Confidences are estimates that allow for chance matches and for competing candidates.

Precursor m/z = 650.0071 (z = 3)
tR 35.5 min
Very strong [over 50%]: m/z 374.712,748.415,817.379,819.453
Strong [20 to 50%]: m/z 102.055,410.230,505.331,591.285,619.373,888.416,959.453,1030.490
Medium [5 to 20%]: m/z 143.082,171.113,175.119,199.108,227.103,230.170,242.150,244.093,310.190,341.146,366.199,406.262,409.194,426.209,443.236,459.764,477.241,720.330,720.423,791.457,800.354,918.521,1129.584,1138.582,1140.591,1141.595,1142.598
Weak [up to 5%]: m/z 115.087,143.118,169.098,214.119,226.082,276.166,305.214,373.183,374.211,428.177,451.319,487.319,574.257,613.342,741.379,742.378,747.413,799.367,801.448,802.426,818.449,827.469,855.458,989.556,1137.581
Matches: {"[TMTpro]-TVNEAVAAAPENSNTR": "very high, 99%"}
Molecular formula: C74[13C]7H135N23[15N]2O30
Precursor error: +0.6 ppm
Bond coverage: 14 of 15
Marked peaks: E immonium 102.06 | internal-AA-CO 115.09 | internal-AA 143.08 | internal-AV-CO 143.12 | internal-AP 169.10 | internal-AV 171.11 | y1 175.12 | internal-PE-CO 199.11 | internal-VN 214.12 | internal-NE-H2O 226.08 | internal-PE 227.10 | internal-AVA 242.15 | internal-NE 244.09 | y2 276.17 | cleaved tag 305.21 | internal-PEN 341.15 | y3-NH3 373.18 | b1 406.26 | y7 2+ 409.19 | internal-PENS 428.18 | y4 477.24 | b2-H2O 487.32 | b2 505.33 | y5-NH3 574.26 | y5 591.29 | b3 619.37 | y6 720.33 | a4 720.42 | b4 748.42 | a5 791.46 | y7-H2O 799.37 | y7-NH3 800.35 | b5-H2O 801.45 | b5-NH3 802.43 | y7 817.38 | b5 819.45 | y8 888.42 | b6 918.52 | y9 959.45 | b7 989.56 | y10 1030.49

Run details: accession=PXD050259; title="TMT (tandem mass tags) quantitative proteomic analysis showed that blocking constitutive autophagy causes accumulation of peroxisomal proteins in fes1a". Organism of origin: Arabidopsis thaliana. Sample conditions: material: seedlings; medium: MS solid medium. The proteins underwent trypsin digestion. Acquisition: HCD on Q Exactive HF.